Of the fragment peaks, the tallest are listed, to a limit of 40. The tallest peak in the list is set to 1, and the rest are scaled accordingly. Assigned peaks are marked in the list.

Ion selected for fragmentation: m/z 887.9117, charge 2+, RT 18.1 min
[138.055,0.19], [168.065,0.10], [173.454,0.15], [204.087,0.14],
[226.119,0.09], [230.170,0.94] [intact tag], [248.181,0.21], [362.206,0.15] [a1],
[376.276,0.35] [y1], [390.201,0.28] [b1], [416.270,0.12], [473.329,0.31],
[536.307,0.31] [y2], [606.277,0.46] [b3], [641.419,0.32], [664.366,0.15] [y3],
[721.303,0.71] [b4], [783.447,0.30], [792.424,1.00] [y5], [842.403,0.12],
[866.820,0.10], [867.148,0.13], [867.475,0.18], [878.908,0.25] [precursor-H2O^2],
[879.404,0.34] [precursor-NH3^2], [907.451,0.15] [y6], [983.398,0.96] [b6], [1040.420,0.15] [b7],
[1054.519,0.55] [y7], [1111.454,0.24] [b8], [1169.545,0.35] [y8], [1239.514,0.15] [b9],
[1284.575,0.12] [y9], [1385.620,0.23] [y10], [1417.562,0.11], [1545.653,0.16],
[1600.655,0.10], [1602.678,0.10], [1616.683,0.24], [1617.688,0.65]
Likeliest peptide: [TMT6plex]-C[Carbamidomethyl]TDDFN[Deamidated]GAQC[Carbamidomethyl]K[TMT6plex], secure, 99%
Modified residues: a TMT 6/10/11-plex tag on the N-terminus, carbamidomethylation on C1, deamidation on N6, carbamidomethylation on C10 and a TMT 6/10/11-plex tag on K11 | Molecular formula: C67[13C]8H117N17[15N]2O26S2 | Theoretical neutral mass: 1773.8068 Da | Mass error: +1.2 ppm | Share of listed intensity explained: 67% | Bond coverage: 10 of 10 | Taxon: Homo sapiens | Order taken from the database: none

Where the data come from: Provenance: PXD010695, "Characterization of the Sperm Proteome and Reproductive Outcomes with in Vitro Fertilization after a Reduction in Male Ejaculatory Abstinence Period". Sample origin: Homo sapiens. Conditions of this sample: material: sperm from semen; clinical group: normal. Proteolytic enzyme: trypsin. Spectra were acquired by HCD fragmentation; the instrument was Orbitrap Fusion.